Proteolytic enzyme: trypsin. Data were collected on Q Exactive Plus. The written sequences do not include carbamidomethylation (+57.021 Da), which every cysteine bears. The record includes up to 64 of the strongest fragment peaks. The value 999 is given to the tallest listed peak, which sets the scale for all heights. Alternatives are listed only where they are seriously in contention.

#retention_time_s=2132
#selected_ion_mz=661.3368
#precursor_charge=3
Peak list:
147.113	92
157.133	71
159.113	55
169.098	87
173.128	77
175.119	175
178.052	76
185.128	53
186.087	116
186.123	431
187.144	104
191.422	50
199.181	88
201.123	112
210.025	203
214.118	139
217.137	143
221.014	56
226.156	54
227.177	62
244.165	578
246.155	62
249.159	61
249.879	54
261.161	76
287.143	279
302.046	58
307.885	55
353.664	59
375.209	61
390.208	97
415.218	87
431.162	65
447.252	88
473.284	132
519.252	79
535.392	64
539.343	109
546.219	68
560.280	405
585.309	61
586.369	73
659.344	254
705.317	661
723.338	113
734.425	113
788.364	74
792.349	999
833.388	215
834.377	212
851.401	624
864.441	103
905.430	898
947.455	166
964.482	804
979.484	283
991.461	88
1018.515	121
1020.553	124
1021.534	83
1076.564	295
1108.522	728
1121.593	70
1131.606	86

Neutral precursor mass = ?
Taking the proton mass 1.00728 off the m/z and then multiplying by 3 gives 1980.989 Da.

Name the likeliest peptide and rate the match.
- QGEHTGIQLILSGEESQR | 0.99

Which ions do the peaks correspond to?
int. LS-CO 173.128; y1 175.119; b2 186.087; int. LI-CO 199.181; int. LS 201.123; int. LI 227.177; b7-NH3++ 353.664; y3 390.208; y4 519.252; b13-NH3++ 659.344; y6 705.317; b7 723.338; y7 792.349; b8-H2O 833.388; b8-NH3 834.377; b8 851.401; y8 905.430; b9-NH3 947.455; b9 964.482; y9 1018.515; y10 1131.606

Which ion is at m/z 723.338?
m/z 723.338 is labelled b7, which refers to the first 7 residues (QGEHTGI), charge 1+.

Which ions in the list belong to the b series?
b2, b7, b8 and b9.

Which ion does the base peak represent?
The peak at m/z 792.349 is the ion y7, which here means the last 7 residues (SGEESQR), charge 1+.

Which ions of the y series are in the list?
y1, y3, y4, y6, y7, y8, y9 and y10.